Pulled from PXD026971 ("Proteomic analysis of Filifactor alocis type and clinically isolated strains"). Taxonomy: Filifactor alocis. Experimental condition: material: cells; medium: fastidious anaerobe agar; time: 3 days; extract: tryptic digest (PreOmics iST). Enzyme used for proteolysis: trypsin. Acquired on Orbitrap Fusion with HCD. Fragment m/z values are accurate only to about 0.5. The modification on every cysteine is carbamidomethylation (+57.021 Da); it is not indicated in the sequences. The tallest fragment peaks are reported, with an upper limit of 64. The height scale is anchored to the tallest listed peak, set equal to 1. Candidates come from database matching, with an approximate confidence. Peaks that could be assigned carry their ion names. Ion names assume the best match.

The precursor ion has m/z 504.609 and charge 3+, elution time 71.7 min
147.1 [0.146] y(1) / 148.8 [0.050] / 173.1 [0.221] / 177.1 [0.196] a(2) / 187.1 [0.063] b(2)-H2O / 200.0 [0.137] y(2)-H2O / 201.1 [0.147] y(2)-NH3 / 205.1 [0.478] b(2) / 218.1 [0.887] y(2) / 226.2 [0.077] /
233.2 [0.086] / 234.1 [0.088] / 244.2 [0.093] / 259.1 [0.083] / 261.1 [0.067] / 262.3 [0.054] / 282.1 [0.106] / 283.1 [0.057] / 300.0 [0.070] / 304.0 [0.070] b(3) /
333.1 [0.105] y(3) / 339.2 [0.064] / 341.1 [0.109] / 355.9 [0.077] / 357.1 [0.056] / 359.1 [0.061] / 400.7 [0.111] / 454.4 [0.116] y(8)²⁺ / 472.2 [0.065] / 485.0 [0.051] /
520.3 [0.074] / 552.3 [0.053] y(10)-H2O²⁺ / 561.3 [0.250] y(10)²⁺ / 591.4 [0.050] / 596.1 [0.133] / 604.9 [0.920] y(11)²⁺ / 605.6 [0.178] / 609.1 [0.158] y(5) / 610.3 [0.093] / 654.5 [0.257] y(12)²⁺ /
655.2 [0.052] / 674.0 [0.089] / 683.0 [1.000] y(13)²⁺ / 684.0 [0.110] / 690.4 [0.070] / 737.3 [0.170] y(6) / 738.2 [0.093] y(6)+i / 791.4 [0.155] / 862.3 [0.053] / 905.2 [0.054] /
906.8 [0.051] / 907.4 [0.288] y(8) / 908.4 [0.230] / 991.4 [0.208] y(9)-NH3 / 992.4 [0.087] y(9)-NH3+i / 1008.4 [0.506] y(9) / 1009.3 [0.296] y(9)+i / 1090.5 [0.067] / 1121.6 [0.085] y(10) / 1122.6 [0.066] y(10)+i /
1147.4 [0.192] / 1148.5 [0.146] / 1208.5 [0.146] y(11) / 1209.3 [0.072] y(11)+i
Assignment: FGVSLTGLKFEDAK (confidence 99%)
Theoretical neutral mass: 1510.8031 Da | Intensity explained: 67% | Bond coverage: 11 of 13 | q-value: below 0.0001 | Species: Filifactor alocis